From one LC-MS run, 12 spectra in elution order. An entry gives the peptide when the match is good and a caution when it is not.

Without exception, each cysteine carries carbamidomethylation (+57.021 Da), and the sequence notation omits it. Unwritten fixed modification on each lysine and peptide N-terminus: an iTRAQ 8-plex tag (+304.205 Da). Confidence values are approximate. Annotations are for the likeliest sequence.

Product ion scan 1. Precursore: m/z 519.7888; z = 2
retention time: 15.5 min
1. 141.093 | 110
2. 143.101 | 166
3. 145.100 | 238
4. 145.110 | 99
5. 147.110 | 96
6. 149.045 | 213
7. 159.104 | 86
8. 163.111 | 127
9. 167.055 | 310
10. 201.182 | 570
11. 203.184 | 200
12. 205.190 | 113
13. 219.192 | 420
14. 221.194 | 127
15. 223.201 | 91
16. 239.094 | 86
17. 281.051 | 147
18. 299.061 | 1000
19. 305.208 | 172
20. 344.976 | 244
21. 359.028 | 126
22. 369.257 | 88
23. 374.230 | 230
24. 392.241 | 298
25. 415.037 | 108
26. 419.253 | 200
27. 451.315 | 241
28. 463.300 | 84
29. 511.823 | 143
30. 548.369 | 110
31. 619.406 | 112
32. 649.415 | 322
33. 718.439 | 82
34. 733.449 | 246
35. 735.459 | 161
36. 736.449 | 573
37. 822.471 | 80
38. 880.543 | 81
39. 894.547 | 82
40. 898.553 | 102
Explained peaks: nothing assigned
Proposed sequence: no peptide assigned
Measured neutral mass: 1037.563 Da

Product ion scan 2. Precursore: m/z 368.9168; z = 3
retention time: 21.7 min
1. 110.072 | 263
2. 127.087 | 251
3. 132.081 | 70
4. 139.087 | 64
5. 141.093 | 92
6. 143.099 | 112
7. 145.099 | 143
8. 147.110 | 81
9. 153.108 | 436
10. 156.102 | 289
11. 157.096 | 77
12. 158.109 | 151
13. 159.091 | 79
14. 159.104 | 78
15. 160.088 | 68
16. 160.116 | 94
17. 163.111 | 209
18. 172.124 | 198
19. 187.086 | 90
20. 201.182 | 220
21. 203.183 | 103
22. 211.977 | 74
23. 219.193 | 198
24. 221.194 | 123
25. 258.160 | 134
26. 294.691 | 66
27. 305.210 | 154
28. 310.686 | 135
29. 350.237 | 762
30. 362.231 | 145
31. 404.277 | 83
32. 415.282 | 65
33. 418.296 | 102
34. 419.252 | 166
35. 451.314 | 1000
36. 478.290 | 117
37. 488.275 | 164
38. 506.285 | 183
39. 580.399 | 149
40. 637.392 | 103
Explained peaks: nothing assigned
Proposed sequence: unassigned
Measured neutral mass: 1103.729 Da

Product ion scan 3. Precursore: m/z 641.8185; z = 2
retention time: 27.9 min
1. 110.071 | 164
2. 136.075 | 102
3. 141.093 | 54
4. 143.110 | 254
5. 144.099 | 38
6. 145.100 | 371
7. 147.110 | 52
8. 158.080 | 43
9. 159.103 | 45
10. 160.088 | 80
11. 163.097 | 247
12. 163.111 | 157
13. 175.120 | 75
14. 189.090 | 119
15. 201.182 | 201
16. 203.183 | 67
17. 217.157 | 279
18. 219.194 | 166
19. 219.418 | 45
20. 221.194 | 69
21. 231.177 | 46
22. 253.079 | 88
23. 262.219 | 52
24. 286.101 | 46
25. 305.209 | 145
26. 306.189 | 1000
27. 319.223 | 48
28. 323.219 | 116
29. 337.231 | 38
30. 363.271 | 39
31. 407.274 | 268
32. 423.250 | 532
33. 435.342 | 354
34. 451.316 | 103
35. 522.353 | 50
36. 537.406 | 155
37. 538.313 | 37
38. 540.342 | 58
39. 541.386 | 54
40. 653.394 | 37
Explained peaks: nothing assigned
Proposed sequence: no peptide assigned
Measured neutral mass: 1281.622 Da

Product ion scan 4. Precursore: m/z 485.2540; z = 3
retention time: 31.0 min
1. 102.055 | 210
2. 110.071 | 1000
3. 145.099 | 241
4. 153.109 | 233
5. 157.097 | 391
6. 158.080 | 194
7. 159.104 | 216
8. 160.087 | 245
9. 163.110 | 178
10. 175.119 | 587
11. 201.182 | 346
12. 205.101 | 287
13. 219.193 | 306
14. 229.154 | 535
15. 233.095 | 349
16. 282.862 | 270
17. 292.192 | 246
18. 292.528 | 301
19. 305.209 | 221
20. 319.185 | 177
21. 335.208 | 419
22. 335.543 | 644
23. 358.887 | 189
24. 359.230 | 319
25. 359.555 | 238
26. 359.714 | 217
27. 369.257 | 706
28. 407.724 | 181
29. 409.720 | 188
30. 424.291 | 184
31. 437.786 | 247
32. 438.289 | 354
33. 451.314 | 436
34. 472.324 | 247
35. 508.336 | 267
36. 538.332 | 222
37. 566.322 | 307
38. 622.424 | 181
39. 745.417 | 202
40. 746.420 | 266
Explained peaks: nothing assigned
Proposed sequence: no reliable match
Measured neutral mass: 1452.740 Da

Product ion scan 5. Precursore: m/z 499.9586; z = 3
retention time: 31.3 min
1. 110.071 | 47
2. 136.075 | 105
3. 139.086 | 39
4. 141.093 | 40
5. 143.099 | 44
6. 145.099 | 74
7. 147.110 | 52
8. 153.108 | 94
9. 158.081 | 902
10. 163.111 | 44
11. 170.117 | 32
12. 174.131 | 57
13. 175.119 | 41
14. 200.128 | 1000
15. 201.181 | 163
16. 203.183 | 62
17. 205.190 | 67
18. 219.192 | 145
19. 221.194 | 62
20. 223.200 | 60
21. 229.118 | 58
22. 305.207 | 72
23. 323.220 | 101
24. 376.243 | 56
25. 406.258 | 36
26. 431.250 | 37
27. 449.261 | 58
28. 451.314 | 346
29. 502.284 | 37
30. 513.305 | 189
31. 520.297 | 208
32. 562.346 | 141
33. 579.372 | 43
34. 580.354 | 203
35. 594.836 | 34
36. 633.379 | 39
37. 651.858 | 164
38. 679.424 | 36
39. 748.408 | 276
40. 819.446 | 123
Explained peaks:
* 451.314 = y1
* 580.354 = y2
* 679.424 = y3
* 449.261 = b2
* 520.297 = b3
* 633.379 = b4
* 748.408 = b5
* 819.446 = b6
* 562.346 = y2-18
* 431.250 = b2-18
* 502.284 = b3-18
* 305.207 = tag ion
Proposed sequence: GSALDAVEK
Confidence: 0.95
Precursor mass error: -8.0 ppm | Measured neutral mass: 1496.854 Da

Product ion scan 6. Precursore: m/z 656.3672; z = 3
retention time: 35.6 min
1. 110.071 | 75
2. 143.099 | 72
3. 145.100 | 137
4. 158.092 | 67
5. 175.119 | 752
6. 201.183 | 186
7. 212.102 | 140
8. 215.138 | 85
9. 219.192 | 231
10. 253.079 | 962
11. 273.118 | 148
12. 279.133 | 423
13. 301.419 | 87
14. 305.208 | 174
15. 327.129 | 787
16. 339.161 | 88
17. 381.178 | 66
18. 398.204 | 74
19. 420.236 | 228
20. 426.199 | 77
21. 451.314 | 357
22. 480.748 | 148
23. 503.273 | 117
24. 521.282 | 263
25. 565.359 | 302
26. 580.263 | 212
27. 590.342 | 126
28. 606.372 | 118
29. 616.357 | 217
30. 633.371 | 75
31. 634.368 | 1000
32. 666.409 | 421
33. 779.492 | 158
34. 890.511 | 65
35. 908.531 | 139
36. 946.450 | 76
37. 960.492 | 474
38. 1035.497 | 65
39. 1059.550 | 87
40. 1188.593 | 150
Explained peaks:
* 451.314 = y1
* 565.359 = y2
* 666.409 = y3
* 779.492 = y4
* 908.531 = y5
* 420.236 = b1
* 521.282 = b2
* 634.368 = b3
* 960.492 = b6
* 1059.550 = b7
* 1188.593 = b8
* 890.511 = y5-18
* 503.273 = b2-18
* 616.357 = b3-18
* 606.372 = a3
* 212.102 = int. PN
* 215.138 = int. TL
* 327.129 = int. PND
* 426.199 = int. PNDV
Proposed sequence: DTLPNDVELTNK
Confidence: 0.99
Precursor mass error: -1.8 ppm | Measured neutral mass: 1966.080 Da

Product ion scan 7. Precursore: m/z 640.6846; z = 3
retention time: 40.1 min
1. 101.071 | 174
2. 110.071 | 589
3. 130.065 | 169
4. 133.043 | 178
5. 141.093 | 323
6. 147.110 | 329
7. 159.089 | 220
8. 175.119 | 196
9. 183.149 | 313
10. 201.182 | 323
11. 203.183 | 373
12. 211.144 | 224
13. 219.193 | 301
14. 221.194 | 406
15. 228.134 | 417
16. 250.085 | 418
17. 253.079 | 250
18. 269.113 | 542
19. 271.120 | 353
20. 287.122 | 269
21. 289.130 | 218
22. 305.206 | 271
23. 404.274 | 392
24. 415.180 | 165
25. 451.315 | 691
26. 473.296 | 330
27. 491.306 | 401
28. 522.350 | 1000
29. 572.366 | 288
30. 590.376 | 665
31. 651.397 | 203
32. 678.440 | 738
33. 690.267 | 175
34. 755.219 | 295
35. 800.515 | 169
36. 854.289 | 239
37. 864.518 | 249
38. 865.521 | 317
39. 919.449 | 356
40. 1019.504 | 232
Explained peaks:
* 451.315 = y1
* 522.350 = y2
* 651.397 = y3
* 1019.504 = b6
* 415.180 = int. DIAD
* 110.071 = immonium H
* 159.089 = immonium W
Proposed sequence: WNDIADLHEAK
Confidence: 0.60
Other possibilities: something else, 0.40
Measured neutral mass: 1919.032 Da

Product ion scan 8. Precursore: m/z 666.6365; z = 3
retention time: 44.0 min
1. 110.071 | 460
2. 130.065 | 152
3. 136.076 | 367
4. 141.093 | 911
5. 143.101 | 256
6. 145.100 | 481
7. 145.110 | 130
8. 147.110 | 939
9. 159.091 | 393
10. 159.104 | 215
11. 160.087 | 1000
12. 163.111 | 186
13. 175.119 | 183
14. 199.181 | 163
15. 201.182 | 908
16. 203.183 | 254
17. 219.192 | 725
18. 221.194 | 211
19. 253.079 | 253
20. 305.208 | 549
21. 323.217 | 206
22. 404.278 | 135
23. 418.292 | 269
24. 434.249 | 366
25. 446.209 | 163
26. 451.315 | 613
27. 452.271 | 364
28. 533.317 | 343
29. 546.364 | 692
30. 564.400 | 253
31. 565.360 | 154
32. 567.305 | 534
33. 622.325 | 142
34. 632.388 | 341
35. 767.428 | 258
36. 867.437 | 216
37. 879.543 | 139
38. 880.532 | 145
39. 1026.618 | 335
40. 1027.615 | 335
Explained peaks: nothing assigned
Proposed sequence: none found
Measured neutral mass: 1996.888 Da

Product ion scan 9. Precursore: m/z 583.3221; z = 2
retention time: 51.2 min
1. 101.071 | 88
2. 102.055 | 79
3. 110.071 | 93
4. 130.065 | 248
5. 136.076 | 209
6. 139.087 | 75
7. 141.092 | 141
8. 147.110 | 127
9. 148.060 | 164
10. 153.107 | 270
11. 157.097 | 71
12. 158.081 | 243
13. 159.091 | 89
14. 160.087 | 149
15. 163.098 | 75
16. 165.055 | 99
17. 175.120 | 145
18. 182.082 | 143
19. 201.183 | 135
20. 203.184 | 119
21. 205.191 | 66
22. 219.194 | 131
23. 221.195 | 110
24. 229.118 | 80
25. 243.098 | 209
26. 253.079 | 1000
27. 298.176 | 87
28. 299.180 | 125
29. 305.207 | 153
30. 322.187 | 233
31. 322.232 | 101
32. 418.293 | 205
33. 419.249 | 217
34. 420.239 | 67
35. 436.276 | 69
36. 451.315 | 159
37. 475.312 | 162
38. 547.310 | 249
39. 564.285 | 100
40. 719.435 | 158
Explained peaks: nothing assigned
Proposed sequence: no reliable match
Measured neutral mass: 1164.630 Da

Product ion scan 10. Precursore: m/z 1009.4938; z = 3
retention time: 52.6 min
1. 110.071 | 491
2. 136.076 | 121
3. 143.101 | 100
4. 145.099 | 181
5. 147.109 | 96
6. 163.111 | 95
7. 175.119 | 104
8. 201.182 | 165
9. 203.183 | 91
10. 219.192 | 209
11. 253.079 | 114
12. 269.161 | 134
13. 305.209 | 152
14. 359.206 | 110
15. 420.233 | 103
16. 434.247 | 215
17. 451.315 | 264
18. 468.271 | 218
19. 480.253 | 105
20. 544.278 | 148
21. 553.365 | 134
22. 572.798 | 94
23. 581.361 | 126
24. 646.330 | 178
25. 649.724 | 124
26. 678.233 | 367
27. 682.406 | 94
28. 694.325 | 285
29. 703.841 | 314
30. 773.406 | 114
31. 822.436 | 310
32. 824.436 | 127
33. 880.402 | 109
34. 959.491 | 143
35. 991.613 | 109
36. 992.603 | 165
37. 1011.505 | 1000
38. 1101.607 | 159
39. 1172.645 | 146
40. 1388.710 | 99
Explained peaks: nothing assigned
Proposed sequence: unknown
Measured neutral mass: 3025.460 Da

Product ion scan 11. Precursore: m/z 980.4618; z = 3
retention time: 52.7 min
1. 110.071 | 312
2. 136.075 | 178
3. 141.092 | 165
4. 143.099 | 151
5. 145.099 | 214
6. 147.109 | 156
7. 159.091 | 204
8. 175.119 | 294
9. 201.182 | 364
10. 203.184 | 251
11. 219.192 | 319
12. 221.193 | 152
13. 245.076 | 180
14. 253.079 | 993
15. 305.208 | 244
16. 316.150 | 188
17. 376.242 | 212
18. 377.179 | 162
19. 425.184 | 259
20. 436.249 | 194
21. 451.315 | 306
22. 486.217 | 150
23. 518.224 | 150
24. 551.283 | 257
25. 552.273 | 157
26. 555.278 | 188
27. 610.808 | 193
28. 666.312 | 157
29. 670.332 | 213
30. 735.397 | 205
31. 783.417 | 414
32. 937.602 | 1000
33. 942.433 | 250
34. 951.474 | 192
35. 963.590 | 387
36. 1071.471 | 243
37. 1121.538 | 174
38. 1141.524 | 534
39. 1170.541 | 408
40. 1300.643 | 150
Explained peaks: nothing assigned
Proposed sequence: not identified
Measured neutral mass: 2938.364 Da

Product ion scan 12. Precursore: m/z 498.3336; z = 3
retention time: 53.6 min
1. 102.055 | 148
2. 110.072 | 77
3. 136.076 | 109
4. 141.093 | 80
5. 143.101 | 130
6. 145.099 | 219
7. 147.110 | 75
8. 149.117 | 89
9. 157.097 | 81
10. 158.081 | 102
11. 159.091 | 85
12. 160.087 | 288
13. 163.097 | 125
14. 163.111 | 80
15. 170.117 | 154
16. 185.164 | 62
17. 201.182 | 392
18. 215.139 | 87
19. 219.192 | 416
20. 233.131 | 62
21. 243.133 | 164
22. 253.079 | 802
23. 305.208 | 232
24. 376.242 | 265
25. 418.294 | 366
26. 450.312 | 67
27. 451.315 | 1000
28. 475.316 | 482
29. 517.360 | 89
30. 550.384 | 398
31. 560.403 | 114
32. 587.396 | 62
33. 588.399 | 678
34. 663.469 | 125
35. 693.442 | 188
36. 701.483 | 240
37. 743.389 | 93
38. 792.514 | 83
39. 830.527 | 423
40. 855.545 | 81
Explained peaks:
* 451.315 = y1
* 550.384 = y2
* 663.469 = y3
* 792.514 = y4
* 418.294 = b1
* 475.316 = b2
* 588.399 = b3
* 701.483 = b4
* 830.527 = b5
* 560.403 = a3
* 215.139 = int. IE-28
* 243.133 = int. IE
* 102.055 = immonium E
* 305.208 = tag ion
Proposed sequence: IGIIELVK
Confidence: 0.99
Precursor mass error: -4.0 ppm | Measured neutral mass: 1491.979 Da

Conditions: Sample from Penaeus vannamei. The digesting enzyme was trypsin. Measured on Q Exactive HF.